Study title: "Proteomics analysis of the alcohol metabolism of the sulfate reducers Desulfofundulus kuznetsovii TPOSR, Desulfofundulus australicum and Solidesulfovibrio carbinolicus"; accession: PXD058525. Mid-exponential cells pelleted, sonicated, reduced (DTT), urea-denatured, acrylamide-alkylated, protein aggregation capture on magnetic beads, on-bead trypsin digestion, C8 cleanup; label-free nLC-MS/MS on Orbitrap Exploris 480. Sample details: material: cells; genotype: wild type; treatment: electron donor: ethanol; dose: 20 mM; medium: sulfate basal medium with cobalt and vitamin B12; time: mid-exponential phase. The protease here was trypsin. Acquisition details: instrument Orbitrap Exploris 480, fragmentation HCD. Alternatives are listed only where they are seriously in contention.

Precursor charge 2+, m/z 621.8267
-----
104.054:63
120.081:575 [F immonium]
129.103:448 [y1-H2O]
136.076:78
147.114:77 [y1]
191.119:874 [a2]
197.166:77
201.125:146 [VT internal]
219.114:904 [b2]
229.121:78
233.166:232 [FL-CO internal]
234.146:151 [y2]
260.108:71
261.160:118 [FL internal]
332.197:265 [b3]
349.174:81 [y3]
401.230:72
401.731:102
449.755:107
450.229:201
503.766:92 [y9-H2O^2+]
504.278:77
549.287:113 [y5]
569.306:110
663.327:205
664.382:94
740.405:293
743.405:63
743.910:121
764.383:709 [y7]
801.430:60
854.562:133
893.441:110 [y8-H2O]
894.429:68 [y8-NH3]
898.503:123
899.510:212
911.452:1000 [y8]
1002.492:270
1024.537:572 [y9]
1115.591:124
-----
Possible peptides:
1. AFLFTNVTDSK (confident, 99%)
Modifications: none
Formula: C57H87N13O18
Mass error: +7.8 ppm
Backbone bonds with an ion: 7 of 10
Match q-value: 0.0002
Source protein: 3-octaprenyl-4-hydroxybenzoate carboxy-lyase (C3Y92_05150, A0A4P6HHQ7)
Order taken from the database: A1-F2, T5-N6, V7-T8